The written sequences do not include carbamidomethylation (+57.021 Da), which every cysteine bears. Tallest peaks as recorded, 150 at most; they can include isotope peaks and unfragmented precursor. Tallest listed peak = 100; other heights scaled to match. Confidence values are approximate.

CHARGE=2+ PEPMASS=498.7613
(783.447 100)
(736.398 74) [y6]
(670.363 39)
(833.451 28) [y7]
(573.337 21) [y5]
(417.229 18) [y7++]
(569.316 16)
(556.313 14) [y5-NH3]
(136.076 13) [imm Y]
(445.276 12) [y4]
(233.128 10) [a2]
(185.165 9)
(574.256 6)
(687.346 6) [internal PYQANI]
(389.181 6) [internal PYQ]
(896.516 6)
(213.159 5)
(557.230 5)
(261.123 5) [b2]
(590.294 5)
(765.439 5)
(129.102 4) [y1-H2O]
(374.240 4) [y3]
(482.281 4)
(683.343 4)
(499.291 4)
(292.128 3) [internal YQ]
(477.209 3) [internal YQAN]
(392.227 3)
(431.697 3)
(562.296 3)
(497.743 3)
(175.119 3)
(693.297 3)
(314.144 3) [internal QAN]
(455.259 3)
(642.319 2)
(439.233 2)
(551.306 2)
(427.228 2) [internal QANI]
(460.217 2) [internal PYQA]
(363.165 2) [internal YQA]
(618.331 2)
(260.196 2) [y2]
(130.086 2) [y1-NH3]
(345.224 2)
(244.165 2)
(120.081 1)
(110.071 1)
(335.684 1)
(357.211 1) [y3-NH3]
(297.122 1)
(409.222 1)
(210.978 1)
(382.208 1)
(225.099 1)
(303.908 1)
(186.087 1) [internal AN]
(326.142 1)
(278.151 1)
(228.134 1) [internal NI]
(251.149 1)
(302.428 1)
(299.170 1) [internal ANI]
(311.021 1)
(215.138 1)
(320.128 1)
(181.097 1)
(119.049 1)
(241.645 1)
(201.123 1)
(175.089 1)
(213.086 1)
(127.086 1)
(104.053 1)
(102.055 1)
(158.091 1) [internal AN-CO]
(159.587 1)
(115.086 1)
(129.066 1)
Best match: YPYQANIK (very strong)
Modified residues: none; Precursor mass error: +0.4 ppm; Share of listed intensity explained: 48%; Protein match: NADH-cytochrome b5 reductase (PPAR00522_LOCUS2090, A0A7S0ULK4); Location: 143-150

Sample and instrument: The specimen is from Polytomella sp. SAG 198.80. The sample: strain: SAG 198.80; material: cells; medium: HBP medium with butyrate (1 gC/L); time: exponential growth phase. Proteolysis: trypsin. Data acquired on Q Exactive HF.